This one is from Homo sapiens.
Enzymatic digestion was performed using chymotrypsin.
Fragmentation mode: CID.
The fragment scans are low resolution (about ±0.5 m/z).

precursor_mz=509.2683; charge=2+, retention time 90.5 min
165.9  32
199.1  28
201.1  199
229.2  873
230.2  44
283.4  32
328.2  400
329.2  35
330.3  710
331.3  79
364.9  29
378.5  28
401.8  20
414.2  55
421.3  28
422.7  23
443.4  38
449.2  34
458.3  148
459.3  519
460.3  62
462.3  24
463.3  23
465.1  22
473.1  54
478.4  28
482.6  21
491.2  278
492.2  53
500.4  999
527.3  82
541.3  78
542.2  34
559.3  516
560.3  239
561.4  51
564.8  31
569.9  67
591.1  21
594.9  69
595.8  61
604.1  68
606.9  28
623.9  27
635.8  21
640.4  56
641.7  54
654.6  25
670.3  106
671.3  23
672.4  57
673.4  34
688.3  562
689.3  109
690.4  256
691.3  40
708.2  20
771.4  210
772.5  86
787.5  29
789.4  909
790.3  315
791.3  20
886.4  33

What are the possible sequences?
1. DIVMTQTPL	confident

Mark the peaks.
201.1: a2
229.2: y2 or b2
328.2: b3
330.3: y3
458.3: y4
459.3: b4
460.3: b4 iso1
500.4: precursor-H2O²⁺
541.3: y5-H2O
559.3: y5
670.3: b6-H2O
672.4: y6-H2O
688.3: b6
689.3: b6 iso1
690.4: y6
691.3: y6 iso1
771.4: y7-H2O or b7-H2O
789.4: y7
790.3: y7 iso1
886.4: b8

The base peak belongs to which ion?
That's precursor-H2O²⁺ at m/z 500.4, in other words the whole peptide after loss of water.

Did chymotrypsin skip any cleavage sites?
Missed cleavages: none.

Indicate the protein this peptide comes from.
Probable non-functional immunoglobulin kappa variable 2D-24 (IGKV2D-24, A0A075B6R9), residues 21 to 29 (shared; other genes: 4).